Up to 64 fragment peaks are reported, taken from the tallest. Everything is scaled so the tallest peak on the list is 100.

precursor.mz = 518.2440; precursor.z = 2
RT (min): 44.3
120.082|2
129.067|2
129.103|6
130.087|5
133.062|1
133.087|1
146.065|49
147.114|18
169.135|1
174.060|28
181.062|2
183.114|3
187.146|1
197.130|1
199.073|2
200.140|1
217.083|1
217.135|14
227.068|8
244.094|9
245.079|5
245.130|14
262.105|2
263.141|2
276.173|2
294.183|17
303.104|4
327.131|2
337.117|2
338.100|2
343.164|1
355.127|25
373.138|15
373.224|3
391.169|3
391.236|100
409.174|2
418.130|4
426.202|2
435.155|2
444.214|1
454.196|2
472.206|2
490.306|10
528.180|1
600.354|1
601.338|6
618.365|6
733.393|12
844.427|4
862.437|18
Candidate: (+42.01)-MEDQVPFK [confident, 99%]
Modifications: acetylation on the N-terminus
Molecular formula: C46H70N10O15S
Monoisotopic mass: 1034.4743 Da
Precursor mass error: -0.8 ppm
Bond coverage: 7 of 7
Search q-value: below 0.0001
Protein match: Sequestosome-1-like isoform X1 (LOC113496361, A0A7E5VT66)
Position in protein: 1-8
Precursor neutral mass: 1034.473 Da
Order taken from the database: none
Peak annotations: {"y3": 391.236, "a1": 146.065, "b1": 174.060, "int EDQ-H2O": 355.127, "y7": 862.437, "y1": 147.114, "y2": 294.183, "int EDQ": 373.138, "int PF-CO": 217.135, "int PF": 245.130, "y6": 733.393, "y4": 490.306, "int DQ": 244.094, "int ED-H2O": 227.068, "y1-H2O": 129.103, "y5-NH3": 601.338, "y5": 618.365, "int ED": 245.079, "y1-NH3": 130.087, "b2": 303.104, "y7-H2O": 844.427, "b3": 418.130, "y3-H2O": 373.224, "int EDQV": 472.206, "y2-H2O": 276.173, "F immonium": 120.082, "int ED-CO": 217.083, "int VP": 197.130, "int DQV": 343.164, "int VP-CO": 169.135, "b4-H2O": 528.180}

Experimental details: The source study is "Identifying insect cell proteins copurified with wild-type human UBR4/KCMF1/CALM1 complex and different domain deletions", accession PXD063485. Sample source (organism): Trichoplusia ni. The sample: strain: High Five cells; material: purified recombinant human UBR4/KCMF1/CALM1 complex with copurified insect proteins; extract: HisTrap affinity and size-exclusion purification. Proteolysis: trypsin. The mass spectrometer used was Orbitrap Exploris 480, with HCD as the fragmentation method.